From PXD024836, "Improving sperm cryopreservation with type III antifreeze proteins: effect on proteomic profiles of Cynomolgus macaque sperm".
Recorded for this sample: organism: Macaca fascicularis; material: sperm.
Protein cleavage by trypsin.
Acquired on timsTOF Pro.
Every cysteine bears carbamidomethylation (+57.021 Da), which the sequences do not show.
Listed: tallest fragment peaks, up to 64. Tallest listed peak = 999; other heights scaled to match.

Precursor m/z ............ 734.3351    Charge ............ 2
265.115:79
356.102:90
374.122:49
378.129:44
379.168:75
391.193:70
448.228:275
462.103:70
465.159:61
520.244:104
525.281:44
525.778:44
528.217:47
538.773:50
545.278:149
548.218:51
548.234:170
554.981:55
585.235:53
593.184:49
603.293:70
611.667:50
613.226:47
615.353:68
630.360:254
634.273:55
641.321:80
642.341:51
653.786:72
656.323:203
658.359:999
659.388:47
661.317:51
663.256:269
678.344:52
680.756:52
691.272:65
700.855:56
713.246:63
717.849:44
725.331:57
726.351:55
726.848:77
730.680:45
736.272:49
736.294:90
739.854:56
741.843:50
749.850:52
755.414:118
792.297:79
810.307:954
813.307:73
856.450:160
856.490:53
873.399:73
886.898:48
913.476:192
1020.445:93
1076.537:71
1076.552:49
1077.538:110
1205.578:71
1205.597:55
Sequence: PHVNPLPTGYEDE - confident
Molecular formula: C65H94N16O23 | Theoretical neutral mass: 1466.6678 Da | Intensity explained: 56% | Bond coverage: 8 of 12 | Observed mass: 1466.656 Da
Identified fragments: 374.122 y3-H2O, 448.228 b4, 465.159 int GYED, 538.773 b10++, 545.278 b5, 548.234 int PTGYE, 603.293 b11++, 658.359 b6, 663.256 int PTGYED, 713.246 y6, 725.331 precursor-H2O++, 755.414 b7, 792.297 y7-H2O, 810.307 y7, 856.450 b8, 913.476 b9, 1020.445 y9, 1076.552 b10, 1205.597 b11